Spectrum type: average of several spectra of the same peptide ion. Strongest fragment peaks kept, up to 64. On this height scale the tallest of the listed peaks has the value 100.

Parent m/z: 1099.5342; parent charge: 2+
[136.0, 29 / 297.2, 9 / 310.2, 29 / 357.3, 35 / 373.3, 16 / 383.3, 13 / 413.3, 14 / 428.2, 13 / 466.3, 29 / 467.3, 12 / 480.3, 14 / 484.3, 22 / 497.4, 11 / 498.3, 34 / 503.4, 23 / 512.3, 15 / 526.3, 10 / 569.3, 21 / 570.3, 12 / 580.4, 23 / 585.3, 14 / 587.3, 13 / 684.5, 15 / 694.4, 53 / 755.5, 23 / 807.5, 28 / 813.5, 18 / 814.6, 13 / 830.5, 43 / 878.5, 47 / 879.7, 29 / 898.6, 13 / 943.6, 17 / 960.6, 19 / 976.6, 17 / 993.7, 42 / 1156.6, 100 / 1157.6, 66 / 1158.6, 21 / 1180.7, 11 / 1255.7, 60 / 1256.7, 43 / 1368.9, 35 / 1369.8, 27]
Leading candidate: ASIDEANELVYDAINNGVYK
Est. probability: 0.99
Alternative assignments: none close
Mods: none
Chemical formula: C96H148N24O35
Residues whose order the peaks leave open: A1-A6, N7-E8, G17-V18, Y19-K20
What each peak is:
310.2 y2
466.3 y4
580.4 y5
694.4 y6
807.5 y7
878.5 y8
993.7 y9
1156.6 y10
1255.7 y11
1368.9 y12
587.3 b6
830.5 b8
943.6 b9
976.6 y9-NH3
498.3 b5-H2O
569.3 b6-H2O
684.5 b7-NH3
813.5 b8-NH3
136.0 Imm-Y
467.3 y4 iso1
879.7 y8 iso1
1157.6 y10 iso1
1256.7 y11 iso1
1369.8 y12 iso1

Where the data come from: This sample is of Zea mays origin. How were the ions fragmented? By HCD. Fragments were measured at unit resolution, so match them within 0.5 m/z.